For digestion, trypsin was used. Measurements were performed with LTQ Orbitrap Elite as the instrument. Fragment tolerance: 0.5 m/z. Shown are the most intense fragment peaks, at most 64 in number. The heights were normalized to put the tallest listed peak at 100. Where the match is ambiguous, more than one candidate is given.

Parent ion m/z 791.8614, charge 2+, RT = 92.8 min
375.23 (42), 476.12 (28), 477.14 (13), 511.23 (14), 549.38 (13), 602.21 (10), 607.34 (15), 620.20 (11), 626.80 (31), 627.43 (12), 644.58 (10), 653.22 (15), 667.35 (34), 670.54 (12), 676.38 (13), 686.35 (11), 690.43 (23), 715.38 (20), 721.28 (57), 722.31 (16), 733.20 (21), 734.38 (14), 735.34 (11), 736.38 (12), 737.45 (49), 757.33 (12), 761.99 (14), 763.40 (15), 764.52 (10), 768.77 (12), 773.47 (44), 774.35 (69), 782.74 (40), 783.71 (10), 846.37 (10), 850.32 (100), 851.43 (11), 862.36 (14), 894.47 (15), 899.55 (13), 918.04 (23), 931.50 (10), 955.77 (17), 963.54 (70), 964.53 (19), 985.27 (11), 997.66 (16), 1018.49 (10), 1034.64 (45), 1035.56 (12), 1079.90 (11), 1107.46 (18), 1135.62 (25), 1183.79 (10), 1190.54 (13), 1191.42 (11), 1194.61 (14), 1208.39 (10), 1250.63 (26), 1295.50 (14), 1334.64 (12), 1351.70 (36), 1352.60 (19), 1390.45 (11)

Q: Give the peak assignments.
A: y3+ 375.23 | y5+ 607.34 | y6+ 721.28 | y7+ 850.32 | y8+ 963.54 | y9+ 1034.64 | y10+ 1135.62 | y11+ 1250.63 | y12+ 1351.70 | y12++ 676.38 | b6+ 620.20 | b7+ 733.20 | b8+ 862.36 | b10+ 1107.46 | b11+ 1208.39 | b12+ 1295.50 | y12-NH3+ 1334.64 | y12-H2O++ 667.35 | b6-H2O+ 602.21 | b7-H2O+ 715.38 | b11-H2O+ 1190.54 | precursor-H2O++ 782.74 | y6+ isotope 722.31 | y7+ isotope 851.43 | y8+ isotope 964.53 | y9+ isotope 1035.56 | b11-H2O+ isotope 1191.42 | y12+ isotope 1352.60

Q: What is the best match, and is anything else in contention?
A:
- AC[+57.0215]TDTALENMTSLR [99%]

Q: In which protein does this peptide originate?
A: Fatty acid synthase (A0A8C0RN63), residues 1432 to 1445 (other genes whose proteins hold it: 3).

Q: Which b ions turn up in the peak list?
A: b6, b7, b8, b10, b11 and b12.

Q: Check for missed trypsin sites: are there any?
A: Zero.

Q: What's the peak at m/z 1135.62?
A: The m/z 1135.62 peak is y10+, meaning the last 10 residues (TALENMTSLR), charge 1+.